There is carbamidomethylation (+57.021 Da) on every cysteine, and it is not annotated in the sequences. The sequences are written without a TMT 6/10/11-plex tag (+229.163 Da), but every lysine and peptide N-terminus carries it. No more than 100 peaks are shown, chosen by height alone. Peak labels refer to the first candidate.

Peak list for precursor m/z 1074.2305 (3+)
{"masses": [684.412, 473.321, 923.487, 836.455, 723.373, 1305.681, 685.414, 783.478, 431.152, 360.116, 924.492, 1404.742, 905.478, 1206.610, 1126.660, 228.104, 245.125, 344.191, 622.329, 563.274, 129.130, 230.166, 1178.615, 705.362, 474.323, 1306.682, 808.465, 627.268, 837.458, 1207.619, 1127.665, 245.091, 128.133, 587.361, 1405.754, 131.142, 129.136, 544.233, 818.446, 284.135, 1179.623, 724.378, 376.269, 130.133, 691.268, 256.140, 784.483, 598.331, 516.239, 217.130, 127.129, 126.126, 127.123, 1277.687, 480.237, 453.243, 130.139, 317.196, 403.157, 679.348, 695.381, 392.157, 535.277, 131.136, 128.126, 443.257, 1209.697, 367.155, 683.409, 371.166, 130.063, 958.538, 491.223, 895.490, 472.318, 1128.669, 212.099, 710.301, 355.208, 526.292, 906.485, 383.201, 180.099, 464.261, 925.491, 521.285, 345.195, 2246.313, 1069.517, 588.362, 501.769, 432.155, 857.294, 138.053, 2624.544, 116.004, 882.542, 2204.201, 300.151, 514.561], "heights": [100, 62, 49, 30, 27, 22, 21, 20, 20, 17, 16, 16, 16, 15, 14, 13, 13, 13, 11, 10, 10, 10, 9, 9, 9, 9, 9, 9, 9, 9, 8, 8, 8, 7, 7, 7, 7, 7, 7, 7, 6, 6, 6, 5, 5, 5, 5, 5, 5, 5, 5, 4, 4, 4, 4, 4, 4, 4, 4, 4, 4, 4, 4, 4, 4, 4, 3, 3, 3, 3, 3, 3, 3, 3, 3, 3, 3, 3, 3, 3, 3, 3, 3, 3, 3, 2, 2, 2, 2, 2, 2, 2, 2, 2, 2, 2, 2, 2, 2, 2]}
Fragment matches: 126.126 (tag reporter); 127.123 (tag reporter); 127.129 (tag reporter); 128.126 (tag reporter); 128.133 (tag reporter); 129.130 (tag reporter); 129.136 (tag reporter); 130.133 (tag reporter); 130.139 (tag reporter); 131.136 (tag reporter); 131.142 (tag reporter); 212.099 (internal-PN); 217.130 (internal-PF-CO); 230.166 (intact tag); 245.091 (internal-PM(+15.99)); 245.125 (internal-PF); 256.140 (internal-PW-CO); 284.135 (internal-PW); 300.151 (internal-DAL); 317.196 (b1+); 344.191 (internal-PFV); 345.195 (internal-PFV iso1); 360.116 (internal-PM(+15.99)D); 371.166 (internal-SPW); 376.269 (y1+); 383.201 (internal-PWV); 392.157 (internal-M(+15.99)PF); 431.152 (internal-PM(+15.99)DA); 432.155 (internal-PM(+15.99)DA iso1); 443.257 (internal-PFVV); 464.261 (b2+); 473.321 (y2+); 474.323 (y2+ iso1); 491.223 (internal-M(+15.99)PFV); 521.285 (b3+); 544.233 (internal-PM(+15.99)DAL); 587.361 (y3+); 588.362 (y3+ iso1); 622.329 (b4+); 684.412 (y4+); 685.414 (y4+ iso1); 691.268 (internal-PM(+15.99)DALM(+15.99)); 695.381 (a5+); 705.362 (b5-H2O+); 723.373 (b5+); 724.378 (b5+ iso1); 783.478 (y5+); 784.483 (y5+ iso1); 808.465 (a6+); 818.446 (b6-H2O+); 836.455 (b6+); 837.458 (b6+ iso1); 882.542 (y6+); 895.490 (a7+); 905.478 (b7-H2O+); 906.485 (b7-H2O+ iso1); 923.487 (b7+); 924.492 (b7+ iso1); 925.491 (b7+ iso2); 1126.660 (y8+); 1127.665 (y8+ iso1); 1128.669 (y8+ iso2); 1178.615 (a9+); 1179.623 (a9+ iso1); 1206.610 (b9+); 1207.619 (b9+ iso1); 1209.697 (y9-CH4SO+); 1277.687 (a10+); 1305.681 (b10+); 1306.682 (b10+ iso1); 1404.742 (b11+); 1405.754 (b11+ iso1)
Match: SFGTTISPWVVPM(+15.99)DALM(+15.99)PFVVPNPK (confidence 99%)
PTMs: oxidation on M13 and oxidation on M17
Formula: C145[13C]8H236N30[15N]2O39S2
Calculated monoisotopic mass: 3219.7118 Da
Bonds covered: 17 of 24
From protein: Fumarylacetoacetase (Fah, P35505)
Organism: Mus musculus
Measured neutral mass: 3219.670 Da

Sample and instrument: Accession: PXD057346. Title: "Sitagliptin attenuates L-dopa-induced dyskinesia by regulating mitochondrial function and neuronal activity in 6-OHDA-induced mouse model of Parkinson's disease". Taxonomy: Mus musculus. Recorded for this sample: run type: fraction series; material: striatum; mixed conditions: vehicle + L-dopa and sitagliptin + L-dopa; fraction: fraction 03. The enzyme used for digestion was trypsin. Spectra were recorded on Orbitrap Exploris 240 using HCD fragmentation.